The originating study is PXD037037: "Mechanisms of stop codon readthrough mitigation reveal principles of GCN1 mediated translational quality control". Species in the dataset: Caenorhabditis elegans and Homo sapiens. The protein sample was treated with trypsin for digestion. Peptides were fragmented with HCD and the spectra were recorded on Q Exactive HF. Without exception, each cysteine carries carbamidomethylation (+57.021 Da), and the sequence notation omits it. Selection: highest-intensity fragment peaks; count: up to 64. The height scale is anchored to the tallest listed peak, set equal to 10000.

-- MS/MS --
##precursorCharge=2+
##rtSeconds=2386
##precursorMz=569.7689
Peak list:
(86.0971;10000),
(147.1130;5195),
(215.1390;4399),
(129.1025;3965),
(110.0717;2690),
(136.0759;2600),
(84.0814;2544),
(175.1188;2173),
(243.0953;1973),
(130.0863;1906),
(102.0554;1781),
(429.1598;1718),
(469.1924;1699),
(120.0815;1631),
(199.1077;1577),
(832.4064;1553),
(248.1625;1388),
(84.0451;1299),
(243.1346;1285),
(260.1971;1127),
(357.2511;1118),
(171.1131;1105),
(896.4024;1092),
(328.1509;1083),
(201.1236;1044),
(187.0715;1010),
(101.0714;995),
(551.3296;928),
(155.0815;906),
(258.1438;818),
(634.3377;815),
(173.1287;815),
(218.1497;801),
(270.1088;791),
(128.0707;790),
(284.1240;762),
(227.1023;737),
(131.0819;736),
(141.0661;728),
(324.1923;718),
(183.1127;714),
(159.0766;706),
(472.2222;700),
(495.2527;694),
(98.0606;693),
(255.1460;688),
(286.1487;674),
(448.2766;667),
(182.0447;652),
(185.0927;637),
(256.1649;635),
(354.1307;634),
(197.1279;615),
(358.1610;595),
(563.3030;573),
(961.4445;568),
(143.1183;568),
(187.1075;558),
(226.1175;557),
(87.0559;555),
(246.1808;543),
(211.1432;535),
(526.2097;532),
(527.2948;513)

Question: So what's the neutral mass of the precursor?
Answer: Using (m/z − 1.00728) × 2, the mass is 1137.523 Da.

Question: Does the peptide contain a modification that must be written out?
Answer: Yes, it carries oxidation on M4.

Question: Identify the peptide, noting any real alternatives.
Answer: LEDM(ox)ADSITK (0.99)

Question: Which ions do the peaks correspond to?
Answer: y1 (147.1130), y2 (248.1625), y4 (448.2766), y5 (563.3030), y6 (634.3377), y8 (896.4024), b2 (243.1346), b3 (358.1610), y1-18 (129.1025), y1-17 (130.0863), y8-64 (832.4064), y9-64 (961.4445), a2 (215.1390), imm(E-18) (84.0451), imm(K-17) (84.0814), imm(L/I) (86.0971), imm(E) (102.0554)

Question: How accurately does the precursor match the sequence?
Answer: The computed m/z is 569.7685; the error is therefore +0.8 ppm.

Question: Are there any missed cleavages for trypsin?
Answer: No missed cleavages.

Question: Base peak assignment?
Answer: The peak at m/z 86.0971 is imm(L/I): the immonium ion of leucine or isoleucine.

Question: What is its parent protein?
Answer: GOLD domain-containing protein (tmed-10, Q20546, Caenorhabditis elegans), residues 139 to 148.